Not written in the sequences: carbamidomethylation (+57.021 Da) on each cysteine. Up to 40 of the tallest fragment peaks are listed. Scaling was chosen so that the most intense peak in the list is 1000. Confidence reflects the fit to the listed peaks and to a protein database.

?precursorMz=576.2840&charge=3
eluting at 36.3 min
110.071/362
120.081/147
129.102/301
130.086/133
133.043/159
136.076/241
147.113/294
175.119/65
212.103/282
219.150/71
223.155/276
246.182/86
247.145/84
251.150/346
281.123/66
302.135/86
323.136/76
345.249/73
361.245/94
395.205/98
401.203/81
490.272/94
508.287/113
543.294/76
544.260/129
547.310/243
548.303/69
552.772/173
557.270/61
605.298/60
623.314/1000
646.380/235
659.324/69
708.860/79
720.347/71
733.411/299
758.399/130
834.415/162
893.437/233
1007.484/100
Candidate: HIGSIDPNCSVSDVVK
Match confidence: 99%
Other possibilities: none
Monoisotopic mass: 1725.8356 Da; Precursor error: -3.1 ppm; Bond coverage: 12 of 15; From protein: [Pyruvate dehydrogenase (acetyl-transferring)] kinase isozyme 2, mitochondrial (Pdk2, Q9JK42); Protein's organism: Mus musculus; Precursor neutral mass: 1725.830 Da
What each peak is: 147.11 -> y1 +K | 246.18 -> y2 +V | 345.25 -> y3 +V | 547.31 -> y5 +SD | 646.38 -> y6 +V | 733.41 -> y7 +S | 893.44 -> y8 +C | 1007.48 -> y9 +N | 552.77 -> y10²⁺ +P | 251.15 -> b2 +HI | 395.21 -> b4 +GS | 508.29 -> b5 +I | 623.31 -> b6 +D | 834.42 -> b8 +PN | 129.10 -> y1-H2O | 130.09 -> y1-NH3 | 544.26 -> y10-NH3²⁺ | 490.27 -> b5-H2O | 605.30 -> b6-H2O | 223.16 -> a2 | 212.10 -> PN internal | 302.14 -> VSD internal | 401.20 -> VSDV internal | 110.07 -> imm H | 133.04 -> imm C(cam)

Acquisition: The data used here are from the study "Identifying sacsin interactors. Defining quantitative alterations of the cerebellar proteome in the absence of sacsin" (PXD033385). The study covers Homo sapiens and Mus musculus. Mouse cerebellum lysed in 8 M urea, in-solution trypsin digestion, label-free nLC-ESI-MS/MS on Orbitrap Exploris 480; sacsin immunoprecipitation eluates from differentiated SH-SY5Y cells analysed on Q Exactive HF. Experimental condition: strain: C57BL/6; material: cerebellum; genotype: Sacs knockout; extract: whole tissue lysate (8 M urea); method: Orbitrap Exploris 480. The protease here was trypsin. Fragmentation technique: HCD.